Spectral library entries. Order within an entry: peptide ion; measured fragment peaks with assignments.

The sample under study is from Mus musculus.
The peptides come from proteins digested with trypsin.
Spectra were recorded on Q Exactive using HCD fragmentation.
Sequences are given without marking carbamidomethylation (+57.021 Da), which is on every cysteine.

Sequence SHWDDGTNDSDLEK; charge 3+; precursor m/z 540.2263
129.102	26	y1-H2O
130.086	17	y1-NH3
147.113	35	y1
159.077	10	int(GT)
159.092	13	immonium W
173.129	12	?
175.119	15	?
187.072	11	?
199.072	16	?
201.123	11	?
208.072	15	?
217.082	13	?
225.099	83	b2
230.078	10	int(ND)
251.143	27	?
258.145	23	y2-H2O
276.155	23	y2
282.109	11	?
300.119	18	?
368.148	16	?
377.152	21	?
389.240	22	y3
411.178	15	b3
501.279	100	?
504.268	24	y4
526.206	17	b4
528.881	10	?
530.258	12	?
577.339	13	?
591.298	37	y5
630.326	10	?
641.230	13	b5
661.365	40	?
698.253	27	b6
706.327	38	y6
717.354	35	?
781.284	13	b7-H2O
803.344	22	y7-NH3
820.368	31	y7
903.413	19	y8-H2O
Est. probability: 99%

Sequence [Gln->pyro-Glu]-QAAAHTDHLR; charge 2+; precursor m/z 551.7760
84.045	34	a1
84.081	14	?
86.097	31	immonium L/I
92.165	13	?
101.071	100	immonium Q
110.072	70	immonium H
129.103	20	?
145.097	71	?
147.113	15	?
173.092	50	?
175.119	92	y1
200.103	11	?
240.098	20	?
254.113	12	b3
257.126	16	?
271.177	19	y2-NH3
301.150	14	?
303.178	34	?
368.156	16	?
380.697	16	y6-H2O++
389.701	35	y6++
425.266	33	y3
432.220	30	?
434.217	26	a5
447.727	16	?
456.239	49	?
462.210	18	b5
534.309	27	?
535.290	18	?
540.294	14	y4
542.770	46	parent-H2O++
545.307	28	?
641.337	52	y5
673.361	34	?
674.373	12	?
678.287	13	b7
778.404	14	y6
801.422	48	?
912.456	16	?
929.484	22	?
Est. probability: 99%

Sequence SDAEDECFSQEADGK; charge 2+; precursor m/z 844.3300
118.604	9	?
129.102	19	y1-H2O
143.133	11	?
158.153	14	?
201.087	48	int(AE)
203.066	75	b2
204.134	62	y2
226.118	26	?
245.077	28	int(ED)
258.108	30	int(QE)
273.051	16	?
274.103	73	b3
286.167	17	?
314.595	17	?
316.115	33	int(DAE)
319.162	71	y3
385.136	26	b4-H2O
390.200	33	y4
403.147	40	b4
518.176	38	b5
519.242	37	y5
571.320	49	?
630.273	26	y6-NH3
646.714	24	?
647.302	21	y6
650.143	22	?
704.508	25	?
734.332	80	y7
796.431	36	?
807.238	29	b7
871.924	26	?
881.399	74	y8
989.262	24	?
1041.435	100	y9
1170.469	47	y10
1285.498	71	y11
1485.594	34	y13
1600.365	26	?
1701.235	30	?
Est. probability: 99%